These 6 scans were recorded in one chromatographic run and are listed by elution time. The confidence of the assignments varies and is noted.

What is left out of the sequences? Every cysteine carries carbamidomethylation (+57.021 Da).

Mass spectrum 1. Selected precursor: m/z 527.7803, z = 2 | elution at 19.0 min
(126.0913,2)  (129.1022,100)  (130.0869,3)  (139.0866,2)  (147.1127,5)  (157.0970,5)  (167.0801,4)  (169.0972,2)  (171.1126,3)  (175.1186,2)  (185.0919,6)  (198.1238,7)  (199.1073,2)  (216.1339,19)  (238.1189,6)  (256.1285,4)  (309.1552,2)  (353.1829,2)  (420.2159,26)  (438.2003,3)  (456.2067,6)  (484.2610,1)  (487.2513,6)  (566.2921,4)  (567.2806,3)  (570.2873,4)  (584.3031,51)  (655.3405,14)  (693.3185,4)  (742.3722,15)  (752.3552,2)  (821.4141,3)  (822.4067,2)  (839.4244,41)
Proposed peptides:
  SKPSAPPNEK, 99%
Annotation: y1 at 147.1127, y4 at 487.2513, y5 at 584.3031, y6 at 655.3405, y7 at 742.3722, y8 at 839.4244, y8(2+) at 420.2159, y9(2+) at 484.2610, b2 at 216.1339, y1-H2O at 129.1022, y1-NH3 at 130.0869, y5-H2O at 566.2921, y5-NH3 at 567.2806, y8-H2O at 821.4141, b2-H2O at 198.1238, b2-NH3 at 199.1073, internal-PS-CO at 157.0970, internal-PS-H2O at 167.0801, internal-AP at 169.0972, internal-PS at 185.0919, internal-PSA-H2O at 238.1189, internal-PSA at 256.1285, internal-PPN at 309.1552, internal-PSAP at 353.1829, internal-PPNE at 438.2003

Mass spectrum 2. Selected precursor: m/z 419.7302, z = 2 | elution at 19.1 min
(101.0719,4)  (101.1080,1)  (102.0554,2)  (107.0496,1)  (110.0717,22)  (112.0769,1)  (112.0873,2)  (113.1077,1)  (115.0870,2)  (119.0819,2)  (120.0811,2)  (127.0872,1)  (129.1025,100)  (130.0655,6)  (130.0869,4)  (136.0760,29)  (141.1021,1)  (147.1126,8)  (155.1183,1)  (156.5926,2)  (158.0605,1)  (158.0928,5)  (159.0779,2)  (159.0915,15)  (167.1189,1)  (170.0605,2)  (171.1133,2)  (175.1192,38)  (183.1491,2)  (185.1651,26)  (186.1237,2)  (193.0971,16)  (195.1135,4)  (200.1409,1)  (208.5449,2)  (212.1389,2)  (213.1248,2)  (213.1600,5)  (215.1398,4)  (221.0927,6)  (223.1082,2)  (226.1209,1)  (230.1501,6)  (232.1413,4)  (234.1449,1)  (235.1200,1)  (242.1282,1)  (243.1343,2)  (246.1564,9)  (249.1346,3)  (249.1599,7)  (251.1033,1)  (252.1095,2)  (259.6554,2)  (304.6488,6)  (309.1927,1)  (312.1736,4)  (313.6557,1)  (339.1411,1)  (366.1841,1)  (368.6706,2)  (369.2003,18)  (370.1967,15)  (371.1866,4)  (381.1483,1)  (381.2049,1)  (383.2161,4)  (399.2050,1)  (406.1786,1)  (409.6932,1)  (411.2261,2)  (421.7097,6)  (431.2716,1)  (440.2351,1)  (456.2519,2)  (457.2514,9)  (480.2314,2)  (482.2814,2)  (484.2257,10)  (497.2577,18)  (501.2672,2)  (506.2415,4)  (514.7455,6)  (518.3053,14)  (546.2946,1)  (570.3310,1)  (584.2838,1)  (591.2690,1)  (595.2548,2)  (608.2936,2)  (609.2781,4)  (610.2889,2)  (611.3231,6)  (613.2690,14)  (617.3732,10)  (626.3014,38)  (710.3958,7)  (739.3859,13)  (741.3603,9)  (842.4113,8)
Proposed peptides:
  VLENHAR, 99%
Annotation: y1 at 175.1192, y2 at 246.1564, y3 at 383.2161, y4 at 497.2577, y4(2+) at 249.1346, y5 at 626.3014, y5(2+) at 313.6557, y6 at 739.3859, y6(2+) at 370.1967, b2 at 213.1600, y1-NH3 at 158.0928, y4-NH3 at 480.2314, y5-H2O at 608.2936, y5-NH3 at 609.2781, y5-H2O(2+) at 304.6488, a2 at 185.1651, immonium E at 102.0554, immonium H at 110.0717, immonium R-NH3 at 112.0873

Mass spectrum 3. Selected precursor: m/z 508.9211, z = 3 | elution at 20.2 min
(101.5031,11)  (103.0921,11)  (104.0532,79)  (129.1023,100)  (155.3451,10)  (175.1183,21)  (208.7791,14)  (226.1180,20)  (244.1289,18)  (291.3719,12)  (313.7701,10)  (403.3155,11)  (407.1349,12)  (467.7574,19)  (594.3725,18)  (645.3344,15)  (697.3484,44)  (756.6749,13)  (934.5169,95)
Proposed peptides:
  MSEDKPQDYKKR, 90%
Annotation: y1 at 175.1183, y4 at 594.3725, y7 at 934.5169, y7(2+) at 467.7574, y11(2+) at 697.3484, y10-NH3(2+) at 645.3344, internal-PQ at 226.1180, internal-DK at 244.1289, immonium M at 104.0532

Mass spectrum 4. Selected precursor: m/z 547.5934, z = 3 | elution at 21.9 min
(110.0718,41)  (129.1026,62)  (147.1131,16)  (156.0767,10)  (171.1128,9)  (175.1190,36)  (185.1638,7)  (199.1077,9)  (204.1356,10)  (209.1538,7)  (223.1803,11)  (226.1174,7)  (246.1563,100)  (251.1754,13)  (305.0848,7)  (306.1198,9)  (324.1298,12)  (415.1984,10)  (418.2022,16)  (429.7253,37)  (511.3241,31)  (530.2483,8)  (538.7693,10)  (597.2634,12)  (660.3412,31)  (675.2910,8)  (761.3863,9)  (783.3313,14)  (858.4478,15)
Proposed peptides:
  ADHSGSLDPTNKGDAR, 90%
Annotation: y1 at 175.1190, y2 at 246.1563, y4 at 418.2022, y6 at 660.3412, y7 at 761.3863, y8 at 858.4478, y8(2+) at 429.7253, b3 at 324.1298, b8 at 783.3313, b3-H2O at 306.1198, internal-PT-CO at 171.1128, internal-PT at 199.1077, immonium H at 110.0718

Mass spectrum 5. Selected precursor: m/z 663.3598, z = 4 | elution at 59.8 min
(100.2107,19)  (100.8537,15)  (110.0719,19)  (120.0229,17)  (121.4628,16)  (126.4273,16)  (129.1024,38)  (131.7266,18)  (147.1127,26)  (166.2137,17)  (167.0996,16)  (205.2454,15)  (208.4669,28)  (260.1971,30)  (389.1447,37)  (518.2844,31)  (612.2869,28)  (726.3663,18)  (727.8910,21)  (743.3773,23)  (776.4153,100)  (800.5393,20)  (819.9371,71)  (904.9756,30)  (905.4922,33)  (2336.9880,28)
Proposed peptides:
  QLLCDLVGISPSSEHDVLKEAVLK, 90%
Annotation: y1 at 147.1127, y2 at 260.1971, y7 at 800.5393, y13(2+) at 727.8910, y14(2+) at 776.4153, y15(2+) at 819.9371, y17(2+) at 904.9756, b6 at 743.3773, y1-H2O at 129.1024, b5-H2O at 612.2869, immonium H at 110.0719

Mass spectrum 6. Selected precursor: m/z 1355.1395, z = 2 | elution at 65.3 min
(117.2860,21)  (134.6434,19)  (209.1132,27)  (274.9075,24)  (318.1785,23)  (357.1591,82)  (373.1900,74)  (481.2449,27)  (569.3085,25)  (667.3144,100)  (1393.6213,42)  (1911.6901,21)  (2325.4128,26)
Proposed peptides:
  LVCLTLATDDVDPEGNESIWYNGK, 60%
Annotation: y3 at 318.1785, y4 at 481.2449, y5 at 667.3144, y12 at 1393.6213, b3 at 373.1900, b5-H2O at 569.3085

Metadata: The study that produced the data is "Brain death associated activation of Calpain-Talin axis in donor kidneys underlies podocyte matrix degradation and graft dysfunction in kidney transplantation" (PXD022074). Organism: Homo sapiens. Experimental condition: run type: fraction series; material: kidney cortex biopsy, pooled; fraction: gel slice 08. The protein sample was treated with trypsin for digestion. MS instrument: Q Exactive HF.